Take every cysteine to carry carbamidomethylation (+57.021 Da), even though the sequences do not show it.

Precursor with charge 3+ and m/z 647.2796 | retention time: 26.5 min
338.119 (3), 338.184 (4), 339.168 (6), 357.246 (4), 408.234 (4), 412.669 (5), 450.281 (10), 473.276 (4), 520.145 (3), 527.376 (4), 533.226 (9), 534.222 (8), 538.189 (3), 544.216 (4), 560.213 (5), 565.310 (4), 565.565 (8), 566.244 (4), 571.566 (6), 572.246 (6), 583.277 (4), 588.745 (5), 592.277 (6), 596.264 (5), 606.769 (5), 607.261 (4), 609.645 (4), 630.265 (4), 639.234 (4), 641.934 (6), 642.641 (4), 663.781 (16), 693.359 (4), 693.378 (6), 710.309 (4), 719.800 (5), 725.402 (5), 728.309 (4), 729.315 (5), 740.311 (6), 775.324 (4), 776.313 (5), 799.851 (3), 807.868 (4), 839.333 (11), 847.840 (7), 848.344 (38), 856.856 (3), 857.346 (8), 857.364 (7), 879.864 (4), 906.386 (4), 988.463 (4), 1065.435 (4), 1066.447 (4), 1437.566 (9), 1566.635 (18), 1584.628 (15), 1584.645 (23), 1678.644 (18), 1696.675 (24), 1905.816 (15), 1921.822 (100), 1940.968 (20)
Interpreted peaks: 450.28 (y3); 565.31 (y4); 693.36 (y5); 1065.44 (y7); 533.23 (y7 2+); 606.77 (y8 2+); 663.78 (y9 2+); 1584.65 (y11); 856.86 (y12 2+); 906.39 (y13 2+); 728.31 (b6); 1437.57 (y10-H2O); 719.80 (y10-NH3 2+); 1566.64 (y11-H2O); 847.84 (y12-H2O 2+); 848.34 (y12-NH3 2+); 338.18 (b3-H2O); 339.17 (b3-NH3); 596.26 (b5-H2O); 710.31 (b6-H2O); 857.36 (b7-H2O); 520.15 (internal-FEY[Phospho]); 1066.45 (y7 iso1)
Putative IDs: {"QVQEENFEY[Phospho]QDFKR": "99%"}
Modified residues: phosphorylation on Y9; Mass error: +1.1 ppm; Matched intensity: 35%; Cleavages seen: 9 of 13; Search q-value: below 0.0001; Organism: Homo sapiens

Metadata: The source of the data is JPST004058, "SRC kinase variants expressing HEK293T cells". The sample originates from Homo sapiens. Enzymatic digestion was performed using trypsin.